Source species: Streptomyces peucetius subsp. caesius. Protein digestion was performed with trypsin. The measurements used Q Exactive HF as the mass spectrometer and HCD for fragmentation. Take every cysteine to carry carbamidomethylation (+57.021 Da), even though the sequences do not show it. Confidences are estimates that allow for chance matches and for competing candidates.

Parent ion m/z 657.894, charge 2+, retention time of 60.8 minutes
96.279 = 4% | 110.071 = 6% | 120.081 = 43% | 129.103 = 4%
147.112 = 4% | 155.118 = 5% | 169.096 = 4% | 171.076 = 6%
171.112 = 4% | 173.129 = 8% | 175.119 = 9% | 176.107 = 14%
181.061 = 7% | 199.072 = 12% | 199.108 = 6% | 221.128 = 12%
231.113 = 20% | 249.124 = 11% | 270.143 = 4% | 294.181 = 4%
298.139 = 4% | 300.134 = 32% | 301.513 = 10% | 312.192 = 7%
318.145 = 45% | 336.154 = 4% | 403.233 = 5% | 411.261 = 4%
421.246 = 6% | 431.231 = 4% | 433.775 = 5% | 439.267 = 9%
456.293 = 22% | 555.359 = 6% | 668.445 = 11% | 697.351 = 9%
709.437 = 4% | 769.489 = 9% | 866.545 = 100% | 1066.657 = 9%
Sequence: FTSLPTLVPALR
Reliability: 99%
PTMs: none
Molecular formula: C62H103N15O16
Matched intensity: 71%
Backbone bonds with an ion: 8 of 11
Fragment assignments:
120.08: imm F
169.10: int(PA)
171.11: int(PT-CO)
175.12: y1
199.11: int(PT)
221.13: a2
231.11: b2-H2O
249.12: b2
294.18: int(LPT-H2O)
312.19: int(LPT)
318.15: b3-H2O
336.15: b3
411.26: int(PTLV)
431.23: b4-H2O
433.78: y8(2+)
439.27: y4-NH3
456.29: y4
555.36: y5
668.45: y6
769.49: y7
866.55: y8
1066.66: y10